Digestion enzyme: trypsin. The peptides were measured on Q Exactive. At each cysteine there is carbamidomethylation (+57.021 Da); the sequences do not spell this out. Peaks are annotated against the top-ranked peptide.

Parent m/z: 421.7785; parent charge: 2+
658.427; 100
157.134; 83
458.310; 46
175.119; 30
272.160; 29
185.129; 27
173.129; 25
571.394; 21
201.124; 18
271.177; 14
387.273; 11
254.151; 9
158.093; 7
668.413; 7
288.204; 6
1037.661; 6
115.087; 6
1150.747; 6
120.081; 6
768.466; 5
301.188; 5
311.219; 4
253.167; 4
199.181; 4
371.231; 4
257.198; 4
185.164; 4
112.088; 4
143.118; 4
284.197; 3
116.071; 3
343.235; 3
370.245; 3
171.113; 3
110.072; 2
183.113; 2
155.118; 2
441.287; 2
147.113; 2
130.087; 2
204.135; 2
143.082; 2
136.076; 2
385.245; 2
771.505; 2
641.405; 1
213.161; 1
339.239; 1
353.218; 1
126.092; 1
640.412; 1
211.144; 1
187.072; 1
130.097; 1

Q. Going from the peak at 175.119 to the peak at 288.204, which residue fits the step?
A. For a gap of 113.085, the match is leucine or isoleucine (L/I), with residue mass 113.084.

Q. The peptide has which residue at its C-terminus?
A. The residue is arginine (R).

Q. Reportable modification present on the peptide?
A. No reportable modification.

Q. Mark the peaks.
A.
m/z 175.119: y1 +R
m/z 288.204: y2 +L
m/z 387.273: y3 +V
m/z 458.310: y4 +A
m/z 571.394: y5 +L
m/z 658.427: y6 +S
m/z 771.505: y7 +L
m/z 185.129: b2 +AL
m/z 272.160: b3 +S
m/z 385.245: b4 +L
m/z 158.093: y1-17
m/z 271.177: y2-17
m/z 370.245: y3-17
m/z 441.287: y4-17
m/z 640.412: y6-18
m/z 641.405: y6-17
m/z 254.151: b3-18
m/z 157.134: a2
m/z 143.118: int(AV-28)
m/z 171.113: int(AV)
m/z 173.129: int(LS-28)
m/z 183.113: int(LS-18)
m/z 185.164: int(VL-28)
m/z 201.124: int(LS)
m/z 213.161: int(VL)
m/z 284.197: int(LAV)
m/z 371.231: int(SLAV)
m/z 112.088: imm R-17

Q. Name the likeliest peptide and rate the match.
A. ALSLAVLR
Chance of being right: 0.99

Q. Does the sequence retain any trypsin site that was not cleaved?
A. Count: 0.

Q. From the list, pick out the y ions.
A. y1, y2, y3, y4, y5, y6 and y7.

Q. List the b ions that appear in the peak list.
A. b2, b3 and b4.

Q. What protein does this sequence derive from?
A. Cytidylate kinase (rpsA, A0A0B7GP67, Treponema phagedenis), residues 40 to 47.